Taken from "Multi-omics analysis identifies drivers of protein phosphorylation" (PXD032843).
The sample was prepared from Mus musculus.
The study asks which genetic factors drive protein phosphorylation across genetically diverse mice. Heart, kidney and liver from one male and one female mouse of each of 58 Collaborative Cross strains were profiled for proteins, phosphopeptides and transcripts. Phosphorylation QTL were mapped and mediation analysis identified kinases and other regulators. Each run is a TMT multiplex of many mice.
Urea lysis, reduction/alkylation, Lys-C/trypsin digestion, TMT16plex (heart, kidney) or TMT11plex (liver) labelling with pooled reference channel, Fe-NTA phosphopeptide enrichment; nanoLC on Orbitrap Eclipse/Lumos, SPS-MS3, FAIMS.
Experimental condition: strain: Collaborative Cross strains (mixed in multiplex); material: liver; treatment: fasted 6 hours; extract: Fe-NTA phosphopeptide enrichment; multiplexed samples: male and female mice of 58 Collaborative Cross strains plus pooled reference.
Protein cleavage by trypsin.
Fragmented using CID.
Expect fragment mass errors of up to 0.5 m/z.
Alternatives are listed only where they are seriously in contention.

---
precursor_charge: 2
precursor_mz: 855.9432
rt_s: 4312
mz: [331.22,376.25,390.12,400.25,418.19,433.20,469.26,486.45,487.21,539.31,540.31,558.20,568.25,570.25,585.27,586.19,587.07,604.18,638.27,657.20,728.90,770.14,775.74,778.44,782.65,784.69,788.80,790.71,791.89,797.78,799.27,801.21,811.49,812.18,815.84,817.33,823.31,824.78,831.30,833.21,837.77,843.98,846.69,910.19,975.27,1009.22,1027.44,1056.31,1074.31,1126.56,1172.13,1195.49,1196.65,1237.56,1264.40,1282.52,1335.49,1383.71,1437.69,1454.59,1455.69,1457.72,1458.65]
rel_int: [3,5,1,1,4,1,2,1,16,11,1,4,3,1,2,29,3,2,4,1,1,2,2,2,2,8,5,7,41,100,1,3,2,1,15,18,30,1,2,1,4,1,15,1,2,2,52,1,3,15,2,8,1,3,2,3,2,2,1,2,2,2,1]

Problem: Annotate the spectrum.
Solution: 376.25 = y1 +K[TMT6plex]; 539.31 = y2 +Y; 638.27 = y3 +V; 1027.44 = y6 +PEY; 1126.56 = y7 +V; 331.22 = b1 +[TMT6plex]-T; 418.19 = b2 +S; 1195.49 = y8-H3PO4; 1282.52 = y9-H3PO4; 487.21 = b3-H3PO4; 568.25 = b3-NH3; 586.19 = b4-H3PO4; 1237.56 = b9-H3PO4; 846.69 = parent-H2O^2; 540.31 = y2 isotope; 587.07 = b4-H3PO4 isotope; 1196.65 = y8-H3PO4 isotope

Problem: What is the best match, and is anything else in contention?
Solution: [TMT6plex]-TSS[Phospho]VPEYVYK[TMT6plex] (0.90) / [TMT6plex]-TS[Phospho]SVPEYVYK[TMT6plex] (0.10)

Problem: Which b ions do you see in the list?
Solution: b1 and b2.

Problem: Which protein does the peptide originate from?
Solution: Plakophilin-2 (Pkp2, Q9CQ73), residues 80 to 89.